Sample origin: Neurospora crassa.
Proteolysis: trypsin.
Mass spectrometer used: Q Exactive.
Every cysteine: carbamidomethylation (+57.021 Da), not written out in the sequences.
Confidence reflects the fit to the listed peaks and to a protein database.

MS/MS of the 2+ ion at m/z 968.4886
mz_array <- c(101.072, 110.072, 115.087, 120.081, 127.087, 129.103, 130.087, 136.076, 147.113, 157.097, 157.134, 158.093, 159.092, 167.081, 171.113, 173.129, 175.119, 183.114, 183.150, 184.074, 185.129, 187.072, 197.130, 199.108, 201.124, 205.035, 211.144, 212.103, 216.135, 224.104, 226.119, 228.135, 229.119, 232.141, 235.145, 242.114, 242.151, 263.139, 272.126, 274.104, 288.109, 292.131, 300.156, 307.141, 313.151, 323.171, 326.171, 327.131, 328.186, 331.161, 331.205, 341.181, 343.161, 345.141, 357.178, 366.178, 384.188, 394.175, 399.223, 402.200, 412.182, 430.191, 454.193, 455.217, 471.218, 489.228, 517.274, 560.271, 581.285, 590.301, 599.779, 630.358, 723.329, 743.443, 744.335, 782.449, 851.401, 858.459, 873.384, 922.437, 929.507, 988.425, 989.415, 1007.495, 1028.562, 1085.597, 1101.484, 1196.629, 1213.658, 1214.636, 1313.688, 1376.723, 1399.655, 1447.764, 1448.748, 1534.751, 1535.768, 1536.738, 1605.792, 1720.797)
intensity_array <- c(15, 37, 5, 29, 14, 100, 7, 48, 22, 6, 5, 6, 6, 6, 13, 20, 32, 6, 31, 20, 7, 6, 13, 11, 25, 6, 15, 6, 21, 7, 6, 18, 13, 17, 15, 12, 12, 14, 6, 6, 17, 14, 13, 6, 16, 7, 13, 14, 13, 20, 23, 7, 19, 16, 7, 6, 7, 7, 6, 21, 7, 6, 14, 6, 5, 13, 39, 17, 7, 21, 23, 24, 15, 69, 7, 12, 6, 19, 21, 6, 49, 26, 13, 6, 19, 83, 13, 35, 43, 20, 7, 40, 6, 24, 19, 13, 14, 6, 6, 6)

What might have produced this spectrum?
SKDASAYQGVADLLGEVGR [99%]

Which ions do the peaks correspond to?
175.119	y(1)+
232.141	y(2)+
331.205	y(3)+
517.274	y(5)+
630.358	y(6)+
743.443	y(7)+
858.459	y(8)+
929.507	y(9)+
1028.562	y(10)+
1085.597	y(11)+
1213.658	y(12)+
1376.723	y(13)+
1447.764	y(14)+
216.135	b(2)+
331.161	b(3)+
402.200	b(4)+
489.228	b(5)+
560.271	b(6)+
723.329	b(7)+
851.401	b(8)+
1007.495	b(10)+
1605.792	b(16)+
158.093	y(1)-NH3+
1196.629	y(12)-NH3+
199.108	b(2)-NH3+
313.151	b(3)-H2O+
384.188	b(4)-H2O+
471.218	b(5)-H2O+
129.103	int. GV-CO
157.097	int. GV
171.113	int. VA
187.072	int. DA
201.124	int. DL-CO
228.135	int. GVA
229.119	int. DL
274.104	int. DAS
292.131	int. YQ
300.156	int. ADL
343.161	int. GVAD
345.141	int. DASA
399.223	int. VADL
101.072	immonium Q
136.076	immonium Y

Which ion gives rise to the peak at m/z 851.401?
For m/z 851.401, the assignment is b(8)+: the first 8 residues (SKDASAYQ), charge 1+.

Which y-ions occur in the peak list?
y1, y2, y3, y5, y6, y7, y8, y9, y10, y11, y12, y13 and y14.

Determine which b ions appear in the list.
b2, b3, b4, b5, b6, b7, b8, b10 and b16.